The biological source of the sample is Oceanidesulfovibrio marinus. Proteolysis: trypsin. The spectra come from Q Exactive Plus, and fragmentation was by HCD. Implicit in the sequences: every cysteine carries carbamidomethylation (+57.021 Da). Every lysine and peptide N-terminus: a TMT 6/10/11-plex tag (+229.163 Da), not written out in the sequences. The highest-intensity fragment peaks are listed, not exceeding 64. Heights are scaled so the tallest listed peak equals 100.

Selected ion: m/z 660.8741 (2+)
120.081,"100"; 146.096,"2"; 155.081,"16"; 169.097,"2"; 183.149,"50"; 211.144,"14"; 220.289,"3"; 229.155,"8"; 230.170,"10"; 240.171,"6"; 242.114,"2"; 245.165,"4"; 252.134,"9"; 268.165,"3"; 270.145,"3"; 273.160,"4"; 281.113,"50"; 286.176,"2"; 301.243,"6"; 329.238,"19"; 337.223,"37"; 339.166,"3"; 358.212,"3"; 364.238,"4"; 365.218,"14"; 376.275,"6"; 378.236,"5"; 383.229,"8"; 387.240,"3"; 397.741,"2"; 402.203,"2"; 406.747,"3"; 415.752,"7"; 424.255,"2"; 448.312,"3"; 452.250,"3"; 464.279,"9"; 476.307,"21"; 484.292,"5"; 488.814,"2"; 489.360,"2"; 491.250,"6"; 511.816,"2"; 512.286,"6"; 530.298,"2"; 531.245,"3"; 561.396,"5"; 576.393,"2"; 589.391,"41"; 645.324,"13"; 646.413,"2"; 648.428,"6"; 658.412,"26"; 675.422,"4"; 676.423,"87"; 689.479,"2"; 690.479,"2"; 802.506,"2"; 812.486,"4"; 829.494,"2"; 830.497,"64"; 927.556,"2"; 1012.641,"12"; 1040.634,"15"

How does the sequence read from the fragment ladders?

With a charge of 2+, the precursor at m/z 660.8741 amounts to 1319.734 Da as a neutral molecule.

The y-ion series, read from the C-terminus, with a start of 19.018 (water plus a proton):
y2 281.113: +262.095 = maybe D + F, or M + M; order not shown
y4 491.250: +210.137 = maybe L/I + P; order not shown
y6 645.324: +154.074 = maybe G + P; order not shown
From the final y ion to the full peptide (MH+): 675.42 = an unassigned stretch

Stepping through the b ions from the N-terminus, beginning from a proton (1.007):
b1 329.238: +328.231 = V with the terminal +229.16
b2 476.307: +147.069 = F
b3 589.391: +113.084 = L/I
b4 676.423: +87.032 = S
b6 830.497: +154.074 = maybe G + P; order not shown
b7 927.556: +97.059 = P
b8 1040.634: +113.078 = L/I
MH+ less water exceeds the last b ion by 262.10, corresponding to maybe D + F, or M + M; order not shown

Putting the steps together: VFLS<154.074>PL<262.095>. This is not a full sequence. L stands for leucine or isoleucine, which have the same mass.

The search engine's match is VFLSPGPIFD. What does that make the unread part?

PG accounts for the 154.074 gap (calc. 154.074).
FD accounts for the 262.095 gap (calc. 262.095).
Calculated mass 1319.733 Da; observed 1319.734 Da.

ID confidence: confident
Annotated peaks: 281.11 -> y2 +FD, 491.25 -> y4 +PI, 645.32 -> y6 +PG, 329.24 -> b1 +V, 476.31 -> b2 +F, 589.39 -> b3 +L, 676.42 -> b4 +S, 830.50 -> b6 +PG, 927.56 -> b7 +P, 1040.63 -> b8 +I, 658.41 -> b4-H2O, 812.49 -> b6-H2O, 301.24 -> a1, 448.31 -> a2, 561.40 -> a3, 648.43 -> a4, 802.51 -> a6, 1012.64 -> a8, 155.08 -> internal PG, 183.15 -> internal PI-CO, 211.14 -> internal PI, 242.11 -> internal SPG, 252.13 -> internal PGP, 268.17 -> internal GPI, 339.17 -> internal SPGP, 358.21 -> internal PIF, 365.22 -> internal PGPI, 512.29 -> internal PGPIF, 120.08 -> F immonium, 230.17 -> whole tag